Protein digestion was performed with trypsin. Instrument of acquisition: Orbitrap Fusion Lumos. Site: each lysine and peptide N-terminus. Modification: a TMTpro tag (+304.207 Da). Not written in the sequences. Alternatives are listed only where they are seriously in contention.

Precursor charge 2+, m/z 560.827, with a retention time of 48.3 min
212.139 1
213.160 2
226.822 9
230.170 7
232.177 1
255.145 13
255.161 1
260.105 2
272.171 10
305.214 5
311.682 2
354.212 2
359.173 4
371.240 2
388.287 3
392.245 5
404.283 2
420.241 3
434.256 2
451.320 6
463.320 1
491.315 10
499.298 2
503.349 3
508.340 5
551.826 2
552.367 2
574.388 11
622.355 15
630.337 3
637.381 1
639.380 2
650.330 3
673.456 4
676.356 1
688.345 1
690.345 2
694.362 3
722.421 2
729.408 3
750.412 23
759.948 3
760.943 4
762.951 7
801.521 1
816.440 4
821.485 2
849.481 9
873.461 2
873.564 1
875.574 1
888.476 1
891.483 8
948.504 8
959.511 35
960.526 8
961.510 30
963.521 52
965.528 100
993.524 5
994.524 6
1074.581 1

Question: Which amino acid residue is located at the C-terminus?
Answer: Arginine, written R.

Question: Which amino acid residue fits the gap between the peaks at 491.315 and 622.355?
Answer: The gap comes to 131.040. The residue that fits is methionine (M), residue mass 131.040.

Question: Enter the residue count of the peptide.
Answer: Length: 7 residues.

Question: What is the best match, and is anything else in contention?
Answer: {"SVMQVPR": "98%"}

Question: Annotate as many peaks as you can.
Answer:
y2 +PR: 272.17
y3 +V: 371.24
y4 +Q: 499.30
y5 +M: 630.34
y6 +V: 729.41
b1 +S: 392.25
b2 +V: 491.32
b3 +M: 622.36
b4 +Q: 750.41
b5 +V: 849.48
y2-NH3: 255.15
y3-NH3: 354.21
a2: 463.32
a4: 722.42
a5: 821.49
parent-H2O++: 551.83
int VMQ: 359.17
tag ion: 305.21

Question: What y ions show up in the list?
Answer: y2, y3, y4, y5 and y6.

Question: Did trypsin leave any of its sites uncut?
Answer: Missed cleavages: none.